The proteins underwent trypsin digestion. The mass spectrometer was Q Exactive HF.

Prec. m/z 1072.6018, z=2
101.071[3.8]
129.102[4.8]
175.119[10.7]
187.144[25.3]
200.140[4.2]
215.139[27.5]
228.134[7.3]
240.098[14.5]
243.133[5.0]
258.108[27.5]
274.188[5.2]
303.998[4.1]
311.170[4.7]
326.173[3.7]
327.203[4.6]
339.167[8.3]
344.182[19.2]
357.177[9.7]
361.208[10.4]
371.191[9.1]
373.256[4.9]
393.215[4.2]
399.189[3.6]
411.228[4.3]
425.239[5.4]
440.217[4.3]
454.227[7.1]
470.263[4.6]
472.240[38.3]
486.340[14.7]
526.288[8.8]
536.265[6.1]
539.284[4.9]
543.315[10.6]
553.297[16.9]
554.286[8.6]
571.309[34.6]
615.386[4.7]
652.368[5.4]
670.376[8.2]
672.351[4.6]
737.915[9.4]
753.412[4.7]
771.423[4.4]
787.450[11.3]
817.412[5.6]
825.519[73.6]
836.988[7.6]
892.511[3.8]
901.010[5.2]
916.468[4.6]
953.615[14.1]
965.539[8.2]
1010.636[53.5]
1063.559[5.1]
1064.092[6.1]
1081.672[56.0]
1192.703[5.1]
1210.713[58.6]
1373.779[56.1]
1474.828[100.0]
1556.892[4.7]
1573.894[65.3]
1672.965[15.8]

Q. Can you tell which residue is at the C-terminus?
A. Arginine, written R.

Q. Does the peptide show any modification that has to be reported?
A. Nope.

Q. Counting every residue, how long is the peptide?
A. Peptide length = 19 residues.

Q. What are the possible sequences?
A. TLEQVVTYEAGKPIELVVR [99%]

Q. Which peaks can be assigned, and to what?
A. 175.119: y1; 274.188: y2; 373.256: y3; 486.340: y4; 615.386: y5; 825.519: y7; 953.615: y8; 1010.636: y9; 1081.672: y10; 1210.713: y11; 1373.779: y12; 1474.828: y13; 737.915: y13^2; 1573.894: y14; 787.450: y14^2; 1672.965: y15; 836.988: y15^2; 901.010: y16^2; 965.539: y17^2; 215.139: b2; 344.182: b3; 472.240: b4; 571.309: b5; 670.376: b6; 771.423: b7; 1192.703: y11-H2O; 326.173: b3-H2O; 454.227: b4-H2O; 553.297: b5-H2O; 554.286: b5-NH3; 652.368: b6-H2O; 753.412: b7-H2O; 187.144: a2; 543.315: a5; 1064.092: precursor-NH3^2; 200.140: QV-CO internal; 228.134: QV internal; 240.098: EQ-H2O internal; 243.133: LE internal; 258.108: EQ internal; 327.203: QVV internal; 339.167: EQV-H2O internal; 357.177: EQV internal; 371.191: LEQ internal; 470.263: LEQV internal; 101.071: imm. Q